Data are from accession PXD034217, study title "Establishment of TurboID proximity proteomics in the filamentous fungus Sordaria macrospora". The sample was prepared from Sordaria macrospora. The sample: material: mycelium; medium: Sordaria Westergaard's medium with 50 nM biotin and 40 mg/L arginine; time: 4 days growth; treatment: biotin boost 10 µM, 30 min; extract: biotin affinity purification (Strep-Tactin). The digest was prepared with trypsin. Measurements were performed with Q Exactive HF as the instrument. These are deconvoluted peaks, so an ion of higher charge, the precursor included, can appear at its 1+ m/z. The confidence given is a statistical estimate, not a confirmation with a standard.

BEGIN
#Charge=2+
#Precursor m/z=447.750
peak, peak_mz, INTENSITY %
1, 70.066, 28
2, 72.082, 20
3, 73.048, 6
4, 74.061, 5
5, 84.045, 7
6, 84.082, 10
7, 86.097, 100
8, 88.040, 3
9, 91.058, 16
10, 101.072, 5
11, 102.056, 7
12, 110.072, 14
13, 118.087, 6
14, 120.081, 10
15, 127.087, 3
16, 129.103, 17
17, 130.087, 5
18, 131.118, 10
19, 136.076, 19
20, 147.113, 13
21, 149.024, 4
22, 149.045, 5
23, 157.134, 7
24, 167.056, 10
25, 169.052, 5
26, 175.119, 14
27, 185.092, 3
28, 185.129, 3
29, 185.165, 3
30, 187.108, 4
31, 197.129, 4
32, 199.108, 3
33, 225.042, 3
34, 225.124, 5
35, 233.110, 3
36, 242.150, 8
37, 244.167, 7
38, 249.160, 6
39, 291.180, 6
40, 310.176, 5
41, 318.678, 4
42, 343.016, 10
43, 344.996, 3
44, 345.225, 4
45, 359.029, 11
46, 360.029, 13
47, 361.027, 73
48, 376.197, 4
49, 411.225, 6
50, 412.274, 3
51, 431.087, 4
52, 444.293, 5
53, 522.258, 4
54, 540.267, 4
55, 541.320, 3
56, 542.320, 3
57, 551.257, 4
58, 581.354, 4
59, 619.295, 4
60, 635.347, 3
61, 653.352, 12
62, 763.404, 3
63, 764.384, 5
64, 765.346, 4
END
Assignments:
m/z 147.113: y(1) +K
m/z 310.176: y(2) +Y
m/z 411.225: y(3) +T
m/z 540.267: y(4) +E
m/z 653.352: y(5) +I
m/z 242.150: b(2) +LQ
m/z 129.103: y(1)-H2O
m/z 130.087: y(1)-NH3
m/z 522.258: y(4)-H2O
m/z 635.347: y(5)-H2O
m/z 763.404: y(6)-H2O
m/z 764.384: y(6)-NH3
m/z 225.124: b(2)-NH3
m/z 74.061: imm(T)
m/z 84.045: imm(E-H2O)
m/z 84.082: imm(K-NH3)
m/z 86.097: imm(L/I)
m/z 101.072: imm(Q)
m/z 102.056: imm(E)
m/z 136.076: imm(Y)
Call: LQIETYK (firm, 99%)
PTMs: none
Molecular formula: C41H67N9O13
Intensity explained: 40%
Bond coverage: 5 of 6
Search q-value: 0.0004
Source protein: Hsp90 chaperone protein kinase-targeting subunit (SMACR_01906, A0A8S8ZTC9)
Location: 47-53
Organism: Sordaria macrospora